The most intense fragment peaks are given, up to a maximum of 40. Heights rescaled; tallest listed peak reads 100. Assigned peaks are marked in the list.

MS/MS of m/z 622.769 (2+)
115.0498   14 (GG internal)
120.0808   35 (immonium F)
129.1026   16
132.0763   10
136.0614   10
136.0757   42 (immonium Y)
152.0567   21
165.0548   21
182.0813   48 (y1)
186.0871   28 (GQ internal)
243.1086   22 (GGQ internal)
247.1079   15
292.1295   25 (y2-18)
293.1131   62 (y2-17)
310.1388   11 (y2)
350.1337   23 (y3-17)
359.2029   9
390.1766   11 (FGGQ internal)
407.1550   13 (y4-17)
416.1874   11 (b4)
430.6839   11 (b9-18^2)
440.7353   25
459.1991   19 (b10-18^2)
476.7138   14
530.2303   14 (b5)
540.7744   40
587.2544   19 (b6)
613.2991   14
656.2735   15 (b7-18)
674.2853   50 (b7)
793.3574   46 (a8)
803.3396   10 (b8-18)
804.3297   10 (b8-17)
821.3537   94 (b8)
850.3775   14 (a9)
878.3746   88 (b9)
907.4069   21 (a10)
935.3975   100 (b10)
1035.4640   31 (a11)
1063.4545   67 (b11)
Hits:
1. GSDRNGSFGGQY (prob. 0.99)
PTMs: none
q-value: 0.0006
Protein match: A-kinase anchor protein 8 (AKAP8, O43823)
Location: 159-170
Taxon: Homo sapiens
Neutral mass: 1243.523 Da
Stretches of unproven order: G1-R4

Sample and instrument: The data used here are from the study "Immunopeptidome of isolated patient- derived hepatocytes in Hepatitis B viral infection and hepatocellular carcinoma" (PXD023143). The specimen is from Homo sapiens. Recorded for this sample: extract: HLA-I bound peptides (immunoprecipitation). Was there a digestion step? No, the peptides were measured without protease treatment. The mass spectrometer used was Orbitrap Fusion Lumos, with HCD as the fragmentation method.